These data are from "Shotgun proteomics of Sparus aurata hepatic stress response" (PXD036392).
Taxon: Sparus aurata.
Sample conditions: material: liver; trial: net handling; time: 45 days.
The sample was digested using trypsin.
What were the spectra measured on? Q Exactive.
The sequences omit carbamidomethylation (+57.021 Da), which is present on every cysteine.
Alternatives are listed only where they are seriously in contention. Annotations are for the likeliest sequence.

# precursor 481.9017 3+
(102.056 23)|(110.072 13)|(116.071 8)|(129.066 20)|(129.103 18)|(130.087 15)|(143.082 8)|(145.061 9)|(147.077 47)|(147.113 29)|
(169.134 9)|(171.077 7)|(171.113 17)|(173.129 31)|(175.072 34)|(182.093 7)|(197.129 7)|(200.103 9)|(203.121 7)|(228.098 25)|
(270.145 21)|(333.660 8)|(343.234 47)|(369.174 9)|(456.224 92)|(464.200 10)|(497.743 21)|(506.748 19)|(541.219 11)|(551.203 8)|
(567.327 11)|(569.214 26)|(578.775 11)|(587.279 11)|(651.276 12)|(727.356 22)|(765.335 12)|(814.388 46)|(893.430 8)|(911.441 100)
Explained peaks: 147.113 y1 +K; 343.234 y3 +PV; 567.327 y5 +SH; 727.356 y6 +C; 814.388 y7 +S; 911.441 y8 +P; 456.224 y8²⁺; 506.748 y9²⁺ +T; 578.775 y11²⁺ +GS; 175.072 b2 +SS; 129.103 y1-H2O; 130.087 y1-NH3; 893.430 y8-H2O; 497.743 y9-H2O²⁺; 270.145 b3-H2O; 147.077 a2; 145.061 internal GS; 169.134 internal PV-CO; 171.113 internal IG; 197.129 internal PV; 569.214 internal PSCSH; 110.072 imm. H
Suggested sequence: SSIGSTPSCSHPVK (high)
Mods: only the fixed ones; Elemental formula: C59H98N18O22S; Taxon: Sparus aurata; Neutral mass: 1442.683 Da; Residues the ladder does not order: G4-S5, S10-H11, P12-V13